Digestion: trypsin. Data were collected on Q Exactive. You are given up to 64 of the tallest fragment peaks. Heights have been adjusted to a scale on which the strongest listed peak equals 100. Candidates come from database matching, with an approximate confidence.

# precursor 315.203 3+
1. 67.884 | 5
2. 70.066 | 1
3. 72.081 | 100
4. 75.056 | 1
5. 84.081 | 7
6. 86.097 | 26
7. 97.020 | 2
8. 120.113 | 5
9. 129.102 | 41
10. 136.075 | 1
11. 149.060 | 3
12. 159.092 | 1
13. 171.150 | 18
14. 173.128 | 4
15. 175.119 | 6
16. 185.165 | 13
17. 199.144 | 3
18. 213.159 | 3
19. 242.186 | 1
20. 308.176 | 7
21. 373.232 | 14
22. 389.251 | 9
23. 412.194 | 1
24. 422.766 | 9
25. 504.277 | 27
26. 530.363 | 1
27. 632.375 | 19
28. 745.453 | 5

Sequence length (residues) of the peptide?
Residue count: 8.

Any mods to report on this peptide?
Modifications to report: none.

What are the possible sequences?
VVLKDTLR
Confidence: 99%
Lower-ranked matches: none

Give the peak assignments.
72.08 immonium V | 84.08 immonium K-NH3 | 86.10 immonium L/I | 171.15 a2 | 175.12 y1 | 185.17 int. VL-CO | 199.14 b2 | 213.16 int. VL | 242.19 int. LK | 308.18 y5-NH3^2 | 373.23 y6^2 | 389.25 y3 | 422.77 y7^2 | 504.28 y4 | 632.38 y5 | 745.45 y6

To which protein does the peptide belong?
Serine protease inhibitor A6 (serpina6, Q00387), residues 338 to 345.

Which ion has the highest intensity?
The ion observed at m/z 72.081 is immonium V. It represents the immonium ion of valine.

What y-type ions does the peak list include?
y1, y3, y4, y5, y6 and y7.